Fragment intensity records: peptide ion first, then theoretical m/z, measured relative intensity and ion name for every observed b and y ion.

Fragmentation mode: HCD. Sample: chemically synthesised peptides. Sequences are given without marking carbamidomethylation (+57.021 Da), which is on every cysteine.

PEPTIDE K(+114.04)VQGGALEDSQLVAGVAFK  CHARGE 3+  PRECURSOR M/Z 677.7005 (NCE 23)
147.113; 50 (y_1) / 261.158; 10 (y_5^2) / 294.181; 100 (y_2) / 328.180; 10 (b_6^2) / 342.214; 120 (b_2) / 346.211; 30 (y_7^2) / 365.218; 220 (y_3) / 384.722; 40 (b_7^2) / 402.753; 30 (y_8^2) / 449.243; 60 (b_8^2)
464.287; 50 (y_4) / 466.782; 30 (y_9^2) / 470.272; 130 (b_3) / 506.757; 150 (b_9^2) / 510.298; 30 (y_10^2) / 521.308; 410 (y_5) / 527.294; 30 (b_4) / 550.273; 170 (b_10^2) / 567.811; 10 (y_11^2) / 584.315; 30 (b_5)
592.345; 699 (y_6) / 614.302; 390 (b_11^2) / 632.333; 30 (y_12^2) / 655.352; 250 (b_6) / 670.844; 450 (b_12^2) / 688.875; 30 (y_13^2) / 691.414; 999 (y_7) / 720.378; 160 (b_13^2) / 755.897; 90 (b_14^2) / 768.436; 220 (b_7)
781.415; 30 (y_16^2) / 784.407; 110 (b_15^2) / 804.498; 579 (y_8) / 833.942; 50 (b_16^2) / 845.444; 140 (y_17^2) / 869.460; 30 (b_17^2) / 897.479; 170 (b_8) / 932.556; 130 (y_9) / 942.994; 20 (b_18^2) / 1012.506; 120 (b_9)
1019.588; 80 (y_10) / 1099.538; 80 (b_10) / 1134.615; 120 (y_11) / 1227.596; 150 (b_11) / 1263.658; 40 (y_12) / 1340.680; 40 (b_12)

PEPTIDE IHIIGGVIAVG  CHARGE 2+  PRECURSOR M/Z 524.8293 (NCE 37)
175.108; 200 (y_2) / 246.145; 20 (y_3) / 251.150; 230 (b_2) / 364.234; 330 (b_3) / 402.261; 10 (b_8^2) / 477.318; 90 (b_4) / 534.340; 40 (b_5) / 591.361; 220 (b_6) / 690.430; 999 (b_7) / 803.514; 300 (b_8)
874.551; 160 (b_9)

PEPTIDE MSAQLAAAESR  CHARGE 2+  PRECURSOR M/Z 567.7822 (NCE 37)
175.119; 140 (y_1) / 219.080; 220 (b_2) / 262.151; 410 (y_2) / 290.117; 90 (b_3) / 391.194; 70 (y_3) / 418.175; 80 (b_4) / 462.231; 180 (y_4) / 531.260; 20 (b_5) / 533.268; 460 (y_5) / 604.305; 999 (y_6)
717.389; 699 (y_7) / 845.448; 220 (y_8) / 916.485; 190 (y_9) / 1003.517; 170 (y_10)